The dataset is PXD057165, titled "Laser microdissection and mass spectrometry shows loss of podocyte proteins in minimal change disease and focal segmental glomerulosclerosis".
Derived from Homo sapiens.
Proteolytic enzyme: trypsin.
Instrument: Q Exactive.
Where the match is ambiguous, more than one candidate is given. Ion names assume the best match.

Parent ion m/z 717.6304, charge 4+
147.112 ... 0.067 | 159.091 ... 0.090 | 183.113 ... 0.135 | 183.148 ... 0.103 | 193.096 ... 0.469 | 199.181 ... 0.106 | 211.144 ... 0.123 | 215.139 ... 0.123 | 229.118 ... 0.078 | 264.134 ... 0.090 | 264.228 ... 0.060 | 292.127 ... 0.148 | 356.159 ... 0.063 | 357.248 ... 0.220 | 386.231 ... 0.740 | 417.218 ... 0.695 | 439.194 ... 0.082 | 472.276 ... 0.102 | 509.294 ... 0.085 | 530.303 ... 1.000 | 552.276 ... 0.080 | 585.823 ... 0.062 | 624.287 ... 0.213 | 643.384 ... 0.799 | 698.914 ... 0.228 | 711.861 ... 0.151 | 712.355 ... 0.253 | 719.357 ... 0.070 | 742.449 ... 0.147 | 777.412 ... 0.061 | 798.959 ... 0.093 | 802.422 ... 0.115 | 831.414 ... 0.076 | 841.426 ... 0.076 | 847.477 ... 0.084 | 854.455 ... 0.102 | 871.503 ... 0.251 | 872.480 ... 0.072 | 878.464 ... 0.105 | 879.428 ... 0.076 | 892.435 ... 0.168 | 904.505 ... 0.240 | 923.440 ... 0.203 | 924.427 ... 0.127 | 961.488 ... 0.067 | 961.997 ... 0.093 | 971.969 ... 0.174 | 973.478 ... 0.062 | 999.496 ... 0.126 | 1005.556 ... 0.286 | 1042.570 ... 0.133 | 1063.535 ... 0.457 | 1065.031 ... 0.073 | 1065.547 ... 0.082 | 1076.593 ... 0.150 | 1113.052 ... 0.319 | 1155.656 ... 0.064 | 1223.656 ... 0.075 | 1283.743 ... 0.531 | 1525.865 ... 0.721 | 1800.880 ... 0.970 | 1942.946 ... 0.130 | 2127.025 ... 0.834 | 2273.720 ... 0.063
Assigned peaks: [(417.218, "y4"), (530.303, "y5 +I"), (643.384, "y6 +L"), (742.449, "y7 +V"), (871.503, "y8 +E"), (292.127, "b2 +(+57.02)-YA"), (439.194, "b3 +F"), (552.276, "b4 +L"), (802.422, "b6 +LH"), (1800.880, "b15"), (1063.535, "b18++ +PVE"), (1113.052, "b19++ +V"), (854.455, "y8-NH3"), (841.426, "b7-H2O"), (719.357, "b12-H2O++"), (892.435, "b15-NH3++"), (193.096, "a1"), (264.134, "a2"), (229.118, "VE internal")]
Peptide: (+57.02)-YAFLLHGYQPAHPTFPVEVLINAGR (confidence 0.35)